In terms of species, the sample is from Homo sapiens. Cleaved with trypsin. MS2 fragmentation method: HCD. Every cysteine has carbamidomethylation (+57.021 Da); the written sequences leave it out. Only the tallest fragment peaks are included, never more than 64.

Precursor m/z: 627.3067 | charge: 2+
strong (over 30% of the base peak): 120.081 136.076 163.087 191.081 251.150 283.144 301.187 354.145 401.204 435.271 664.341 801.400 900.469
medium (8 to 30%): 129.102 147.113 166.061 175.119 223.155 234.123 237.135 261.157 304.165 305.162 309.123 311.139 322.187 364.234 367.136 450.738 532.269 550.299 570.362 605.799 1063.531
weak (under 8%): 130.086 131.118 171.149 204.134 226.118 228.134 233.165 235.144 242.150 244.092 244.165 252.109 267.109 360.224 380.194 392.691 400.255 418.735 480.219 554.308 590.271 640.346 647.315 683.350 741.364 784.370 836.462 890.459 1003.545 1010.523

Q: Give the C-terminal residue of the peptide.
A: R (arginine).

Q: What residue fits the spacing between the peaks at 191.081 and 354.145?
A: Difference 163.064, in line with tyrosine (Y) (residue mass 163.063).

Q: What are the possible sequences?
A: (carb)-FYVHNDIFR
P(correct): 0.99

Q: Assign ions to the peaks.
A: 175.12 y1, 322.19 y2, 435.27 y3, 550.30 y4, 664.34 y5, 801.40 y6, 401.20 y6 2+, 900.47 y7, 450.74 y7 2+, 1063.53 y8, 532.27 y8 2+, 191.08 b1, 354.15 b2, 590.27 b4, 305.16 y2-NH3, 647.32 y5-NH3, 784.37 y6-NH3, 392.69 y6-NH3 2+, 163.09 a1, 237.14 internal-VH, 252.11 internal-HN, 367.14 internal-HND, 480.22 internal-HNDI, 120.08 imm F, 136.08 imm Y

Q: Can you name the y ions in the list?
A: y1, y2, y3, y4, y5, y6, y7 and y8.

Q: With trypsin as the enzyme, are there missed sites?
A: It has none.